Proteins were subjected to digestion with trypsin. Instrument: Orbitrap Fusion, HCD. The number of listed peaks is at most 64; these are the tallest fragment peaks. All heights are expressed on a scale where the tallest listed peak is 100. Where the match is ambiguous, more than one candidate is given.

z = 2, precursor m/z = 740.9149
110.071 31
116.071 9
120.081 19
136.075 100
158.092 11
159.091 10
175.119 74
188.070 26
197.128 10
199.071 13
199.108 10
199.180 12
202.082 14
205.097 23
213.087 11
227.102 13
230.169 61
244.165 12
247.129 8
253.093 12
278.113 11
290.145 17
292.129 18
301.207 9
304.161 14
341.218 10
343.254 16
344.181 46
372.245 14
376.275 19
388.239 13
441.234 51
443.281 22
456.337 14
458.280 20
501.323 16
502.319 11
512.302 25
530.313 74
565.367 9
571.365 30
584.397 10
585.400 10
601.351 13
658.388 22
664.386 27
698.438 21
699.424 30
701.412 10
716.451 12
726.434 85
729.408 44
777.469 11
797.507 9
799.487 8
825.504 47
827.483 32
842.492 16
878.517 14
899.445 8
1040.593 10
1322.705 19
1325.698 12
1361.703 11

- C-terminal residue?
  The residue is arginine (R).

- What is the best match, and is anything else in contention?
  (tmt)-GTLYITAIEDR, 0.99

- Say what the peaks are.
  imm. Y at 136.075, y1-NH3 at 158.092, y1 at 175.119, cleaved tag at 230.169, y2 at 290.145, b2 at 388.239, b3 at 501.323, b4 at 664.386, b5 at 777.469, b6 at 878.517

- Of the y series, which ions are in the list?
  y1 and y2.

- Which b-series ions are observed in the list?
  b2, b3, b4, b5 and b6.

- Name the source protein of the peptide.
  type I protein arginine methyltransferase (CG6554, C0MJ37), residues 201 to 211 (shared; other genes: 1).

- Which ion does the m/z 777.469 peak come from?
  The ion observed at m/z 777.469 is b5. It represents the first 5 residues (GTLYI), charge 1+.